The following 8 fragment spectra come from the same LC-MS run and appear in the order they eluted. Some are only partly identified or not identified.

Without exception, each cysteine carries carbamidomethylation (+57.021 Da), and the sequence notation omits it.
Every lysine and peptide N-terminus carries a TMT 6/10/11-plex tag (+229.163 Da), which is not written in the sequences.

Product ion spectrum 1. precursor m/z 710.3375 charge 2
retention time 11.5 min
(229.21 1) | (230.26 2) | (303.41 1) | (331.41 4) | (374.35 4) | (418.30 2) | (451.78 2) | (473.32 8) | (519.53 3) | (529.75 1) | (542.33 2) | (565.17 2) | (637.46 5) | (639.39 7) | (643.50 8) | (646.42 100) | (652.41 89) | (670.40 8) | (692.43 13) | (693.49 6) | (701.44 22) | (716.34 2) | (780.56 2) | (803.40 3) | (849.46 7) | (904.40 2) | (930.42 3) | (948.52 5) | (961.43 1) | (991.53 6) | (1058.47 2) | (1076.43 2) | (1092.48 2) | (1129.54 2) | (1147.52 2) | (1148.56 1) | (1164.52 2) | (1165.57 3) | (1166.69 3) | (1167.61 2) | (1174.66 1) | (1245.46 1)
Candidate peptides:
1. TSTSSSS[+79.9663]VQAR - 95%
Molecular formula: C50[13C]4H96N16[15N]O25P
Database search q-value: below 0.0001
Neutral mass: 1418.660 Da
Marked peaks:
y3+	374.35
y4+	473.32
b1+	331.41
b2+	418.30
b3+	519.53
b6+	780.56
b9+	1174.66
y5-H3PO4+	542.33
y7-H3PO4+	716.34
y8-H3PO4+	803.40
y9-H3PO4+	904.40
y10-H3PO4+	991.53
b7-H3PO4+	849.46
b8-H3PO4+	948.52
b10-H3PO4+	1147.52
p-H2O++	701.44
b10-H3PO4+ isotope	1148.56

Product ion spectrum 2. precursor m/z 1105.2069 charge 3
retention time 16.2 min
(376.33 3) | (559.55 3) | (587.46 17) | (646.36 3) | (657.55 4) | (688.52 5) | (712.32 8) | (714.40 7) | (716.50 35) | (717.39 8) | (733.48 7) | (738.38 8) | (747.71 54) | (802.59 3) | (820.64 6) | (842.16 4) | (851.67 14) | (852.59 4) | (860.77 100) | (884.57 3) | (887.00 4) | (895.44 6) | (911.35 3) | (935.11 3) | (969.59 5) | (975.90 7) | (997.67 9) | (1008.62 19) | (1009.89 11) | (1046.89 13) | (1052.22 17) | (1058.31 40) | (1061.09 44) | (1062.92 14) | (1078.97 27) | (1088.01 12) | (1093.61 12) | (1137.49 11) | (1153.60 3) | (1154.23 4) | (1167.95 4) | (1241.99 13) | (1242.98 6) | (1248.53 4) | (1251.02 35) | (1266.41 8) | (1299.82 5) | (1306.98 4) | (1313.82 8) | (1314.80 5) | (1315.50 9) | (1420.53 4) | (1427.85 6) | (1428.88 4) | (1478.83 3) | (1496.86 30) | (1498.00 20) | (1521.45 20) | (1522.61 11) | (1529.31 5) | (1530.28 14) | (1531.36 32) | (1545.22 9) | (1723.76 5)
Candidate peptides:
1. KEPAITSQNS[+79.9663]PEAREESTSSGNVSNR - 99%
Molecular formula: C126[13C]8H224N39[15N]2O54P
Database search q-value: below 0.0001
Neutral mass: 3312.599 Da
Marked peaks:
y3+	376.33
y6+	646.36
y7+	733.48
y10+	1008.62
y11+	1137.49
y12+	1266.41
y14++	747.71
y16++	860.77
y23++	1251.02
y24++	1299.82
b1+	587.46
b2+	716.50
b4+	884.57
b5+	997.67
b8+	1313.82
b8++	657.55
b9+	1427.85
b9++	714.40
b16++	1153.60
y12-H2O+	1248.53
y14-H2O++	738.38
y16-H2O++	851.67
y17-H2O++	935.11
y25-H3PO4++	1315.50
b10-H3PO4+	1496.86
b14-H3PO4++	975.90
b25-H3PO4++	1521.45
a1+	559.55
a2+	688.52
y23-H2O++ or b19-H3PO4++	1241.99
b2+ isotope	717.39
b8+ isotope	1314.80
b9+ isotope	1428.88
b10-H3PO4+ isotope	1498.00

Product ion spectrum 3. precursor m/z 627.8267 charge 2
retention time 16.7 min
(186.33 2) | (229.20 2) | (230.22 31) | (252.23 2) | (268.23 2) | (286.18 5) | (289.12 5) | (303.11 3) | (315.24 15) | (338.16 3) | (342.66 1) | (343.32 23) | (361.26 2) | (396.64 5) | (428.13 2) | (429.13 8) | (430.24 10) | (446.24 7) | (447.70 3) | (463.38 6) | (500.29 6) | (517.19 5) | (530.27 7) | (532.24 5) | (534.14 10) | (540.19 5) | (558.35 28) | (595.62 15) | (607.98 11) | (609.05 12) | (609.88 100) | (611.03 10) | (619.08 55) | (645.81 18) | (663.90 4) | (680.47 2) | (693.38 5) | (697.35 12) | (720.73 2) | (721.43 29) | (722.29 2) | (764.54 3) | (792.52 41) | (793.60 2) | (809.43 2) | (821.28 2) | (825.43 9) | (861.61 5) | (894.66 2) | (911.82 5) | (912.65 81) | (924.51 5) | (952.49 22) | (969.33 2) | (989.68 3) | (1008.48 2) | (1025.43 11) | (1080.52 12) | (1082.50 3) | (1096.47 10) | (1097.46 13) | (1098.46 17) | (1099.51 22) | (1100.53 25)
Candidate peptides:
1. ISQYACQR - 99%
Molecular formula: C50[13C]4H88N15[15N]O16S
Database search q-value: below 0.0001
Neutral mass: 1253.639 Da
Marked peaks:
y2+	303.11
y3+	463.38
y4+	534.14
y5+	697.35
y6+	825.43
y7+	912.65
b1+	343.32
b2+	430.24
b3+	558.35
b4+	721.43
b5+	792.52
b6+	952.49
b7+	1080.52
y2-NH3+	286.18
y3-NH3+	446.24
y4-NH3+	517.19
y7-H2O++	447.70
a1+	315.24
a3+	530.27
a4+	693.38
a5+	764.54
a6+	924.51
p-H2O++	619.08
b4+ isotope	722.29
b5+ isotope	793.60

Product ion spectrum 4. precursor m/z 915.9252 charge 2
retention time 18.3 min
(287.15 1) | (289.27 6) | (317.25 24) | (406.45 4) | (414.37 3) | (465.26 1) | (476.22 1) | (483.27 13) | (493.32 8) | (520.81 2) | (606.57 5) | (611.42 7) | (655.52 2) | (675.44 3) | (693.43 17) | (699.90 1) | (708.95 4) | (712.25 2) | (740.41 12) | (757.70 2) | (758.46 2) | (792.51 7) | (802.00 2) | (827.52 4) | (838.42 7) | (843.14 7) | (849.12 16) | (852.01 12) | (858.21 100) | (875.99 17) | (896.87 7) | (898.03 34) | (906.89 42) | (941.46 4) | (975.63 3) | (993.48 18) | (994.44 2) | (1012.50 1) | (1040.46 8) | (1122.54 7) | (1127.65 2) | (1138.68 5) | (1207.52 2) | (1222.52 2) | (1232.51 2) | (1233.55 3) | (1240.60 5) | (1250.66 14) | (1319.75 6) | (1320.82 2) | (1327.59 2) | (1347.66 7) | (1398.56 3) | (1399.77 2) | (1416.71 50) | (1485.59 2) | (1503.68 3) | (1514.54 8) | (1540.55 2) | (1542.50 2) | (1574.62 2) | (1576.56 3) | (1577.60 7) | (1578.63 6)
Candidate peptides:
1. SPS[+79.9663]QESNVSLSGSSR - 99%
Molecular formula: C67[13C]4H121N21[15N]O32P
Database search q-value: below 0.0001
Neutral mass: 1829.836 Da
Marked peaks:
y4+	406.45
y5+	493.32
y6+	606.57
y7+	693.43
y8+	792.51
y10+	993.48
y11+	1122.54
y12+	1250.66
y14+	1514.54
b1+	317.25
b2+	414.37
b5+	838.42
b8+	1138.68
y7-H2O+	675.44
y10-H2O+	975.63
y12-NH3+	1233.55
y13-H3PO4+	1319.75
y14-H3PO4+	1416.71
y14-H3PO4++	708.95
b3-H3PO4+	483.27
b4-H3PO4+	611.42
b5-H3PO4+	740.41
b6-H3PO4+	827.52
b7-H3PO4+	941.46
b8-H3PO4+	1040.46
b9-H3PO4+	1127.65
b10-H3PO4+	1240.60
a1+	289.27
p-H2O++	906.89
y10+ isotope	994.44
y13-H3PO4+ isotope	1320.82

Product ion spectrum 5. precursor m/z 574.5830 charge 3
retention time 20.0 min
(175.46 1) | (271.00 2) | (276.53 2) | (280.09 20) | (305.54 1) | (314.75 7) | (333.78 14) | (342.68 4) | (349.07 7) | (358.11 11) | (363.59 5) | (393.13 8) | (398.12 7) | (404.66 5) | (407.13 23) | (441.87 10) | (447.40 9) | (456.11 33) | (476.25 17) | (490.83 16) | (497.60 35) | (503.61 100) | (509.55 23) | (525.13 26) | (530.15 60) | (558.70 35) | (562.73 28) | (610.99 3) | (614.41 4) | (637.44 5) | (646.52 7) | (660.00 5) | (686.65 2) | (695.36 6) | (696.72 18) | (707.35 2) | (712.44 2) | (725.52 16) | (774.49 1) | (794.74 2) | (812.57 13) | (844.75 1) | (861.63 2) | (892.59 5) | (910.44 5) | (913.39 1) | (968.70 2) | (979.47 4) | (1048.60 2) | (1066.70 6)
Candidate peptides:
1. SLDS[+79.9663]PTSS[+79.9663]PGAGTR - 70%
2. S[+79.9663]LDSPTSS[+79.9663]PGAGTR - 25%
Localization is not certain.
Neutral mass: 1720.727 Da
Marked peaks under the best match:
y6+	558.70
y6++	280.09
y7+	725.52
y7++	363.59
y8++	407.13
b6+	910.44
b6++	456.11
b10++	660.00
y8-H3PO4++	358.11
b4-H3PO4+	614.41
b6-H2O+	892.59
b8-H3PO4+	1066.70
b10-H3PO4++	610.99
b11-H3PO4++	646.52
y8+ or b6-H3PO4+	812.57

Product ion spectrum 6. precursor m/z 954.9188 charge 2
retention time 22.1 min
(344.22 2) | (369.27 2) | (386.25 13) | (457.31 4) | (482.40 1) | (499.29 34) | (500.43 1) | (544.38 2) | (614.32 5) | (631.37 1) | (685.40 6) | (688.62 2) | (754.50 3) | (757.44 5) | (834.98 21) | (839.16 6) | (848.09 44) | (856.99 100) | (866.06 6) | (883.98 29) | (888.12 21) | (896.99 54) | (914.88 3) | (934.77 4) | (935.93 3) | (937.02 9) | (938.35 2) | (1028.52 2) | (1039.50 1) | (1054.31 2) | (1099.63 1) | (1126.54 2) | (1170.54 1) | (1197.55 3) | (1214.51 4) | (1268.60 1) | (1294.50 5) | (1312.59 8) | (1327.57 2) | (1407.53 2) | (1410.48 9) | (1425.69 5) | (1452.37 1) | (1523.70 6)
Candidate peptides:
1. NISSGS[+79.9663]TTS[+79.9663]ADLPNR - 45%
2. NISSGS[+79.9663]T[+79.9663]TSADLPNR - 30%
3. NISSGS[+79.9663]TT[+79.9663]SADLPNR - 15%
Localization is not certain.
Neutral mass: 1907.823 Da
Marked peaks under the best match:
y3+	386.25
y4+	499.29
y6+	685.40
b1+	344.22
b2+	457.31
b3+	544.38
b4+	631.37
b11+	1410.48
b12+	1523.70
y7-H3PO4+	754.50
b6-H3PO4+	757.44
b7-H2O+	938.35
b8-H2O+	1039.50
b9-H3PO4+	1126.54
b10-H3PO4+	1197.55
b11-H3PO4+	1312.59
b12-H3PO4+	1425.69
y4+ isotope	500.43

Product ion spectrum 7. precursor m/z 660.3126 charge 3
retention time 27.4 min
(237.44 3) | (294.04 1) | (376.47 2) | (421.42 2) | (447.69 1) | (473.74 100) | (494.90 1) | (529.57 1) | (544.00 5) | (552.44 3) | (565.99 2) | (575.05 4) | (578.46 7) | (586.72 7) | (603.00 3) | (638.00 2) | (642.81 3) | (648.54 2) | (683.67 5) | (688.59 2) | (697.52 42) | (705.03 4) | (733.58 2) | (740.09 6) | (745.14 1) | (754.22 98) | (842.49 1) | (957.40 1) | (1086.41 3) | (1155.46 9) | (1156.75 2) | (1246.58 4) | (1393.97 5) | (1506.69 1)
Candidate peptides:
1. QTS[+79.9663]TDDECFIPK - 55%
2. QTST[+79.9663]DDECFIPK - 25%
3. QT[+79.9663]STDDECFIPK - 20%
Localization is not certain.
Neutral mass: 1977.916 Da
Marked peaks under the best match:
y1+	376.47
y2+	473.74
y2++	237.44
y3+	586.72
b5+	842.49
b7+	1086.41
b7++	544.00
b8+	1246.58
b9++	697.52
b10+	1506.69
b10++	754.22
b8-H3PO4++	575.05
b10-H3PO4++	705.03

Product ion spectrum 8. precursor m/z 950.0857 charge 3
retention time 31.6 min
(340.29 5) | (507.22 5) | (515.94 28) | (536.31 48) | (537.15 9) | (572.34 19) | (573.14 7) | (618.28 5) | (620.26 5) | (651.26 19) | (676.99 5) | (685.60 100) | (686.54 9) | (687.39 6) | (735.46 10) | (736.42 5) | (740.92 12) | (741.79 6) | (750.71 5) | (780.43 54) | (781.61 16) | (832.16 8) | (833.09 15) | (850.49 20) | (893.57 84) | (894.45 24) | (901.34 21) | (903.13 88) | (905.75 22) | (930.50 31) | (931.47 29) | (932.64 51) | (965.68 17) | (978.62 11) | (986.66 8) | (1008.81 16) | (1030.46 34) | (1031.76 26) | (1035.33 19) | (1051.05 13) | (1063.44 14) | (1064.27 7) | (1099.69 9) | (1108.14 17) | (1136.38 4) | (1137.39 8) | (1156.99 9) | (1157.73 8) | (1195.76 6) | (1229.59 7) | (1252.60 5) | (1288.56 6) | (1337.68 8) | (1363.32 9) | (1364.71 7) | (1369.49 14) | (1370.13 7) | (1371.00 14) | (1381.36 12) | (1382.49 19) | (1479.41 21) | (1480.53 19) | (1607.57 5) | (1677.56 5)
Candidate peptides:
1. GYTS[+79.9663]DDDTWEPEIHLEDCK - 65%
2. GYT[+79.9663]SDDDTWEPEIHLEDCK - 30%
Localization is not certain.
Neutral mass: 2847.235 Da
Marked peaks under the best match:
y2+	536.31
y3+	651.26
y4+	780.43
y6+	1030.46
y6++	515.94
y7++	572.34
y9+	1369.49
y9++	685.60
y14++	1008.81
b5+	833.09
b7+	1063.44
b10+	1479.41
b14++	978.62
b16++	1099.69
b17++	1156.99
b4-H3PO4+	620.26
b5-H3PO4+	735.46
b6-H3PO4+	850.49
b9-H3PO4+	1252.60
b12-H3PO4+	1607.57
b17-H3PO4++	1108.14
a8+	1136.38
y5+ or y12++	893.57
b15++ or a7+	1035.33
y2+ isotope	537.15
b5-H3PO4+ isotope	736.42
y4+ isotope	781.61
b7+ isotope	1064.27
b10+ isotope	1480.53

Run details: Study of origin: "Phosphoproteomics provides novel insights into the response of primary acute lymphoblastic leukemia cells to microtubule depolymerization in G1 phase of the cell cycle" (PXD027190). Taxonomy: Homo sapiens. Experimental condition: strain: ALL-5 primary acute lymphoblastic leukemia cells; material: cells (G1 phase, elutriated); health: acute lymphoblastic leukemia; medium: Iscove's Modified Dulbecco's Medium with supplements; extract: phosphopeptide enriched (TiO2 and Fe-NTA). Proteolytic enzyme: trypsin. The peptides were measured on Orbitrap Fusion Lumos. Fragment masses are of low resolution, good to about 0.5 m/z.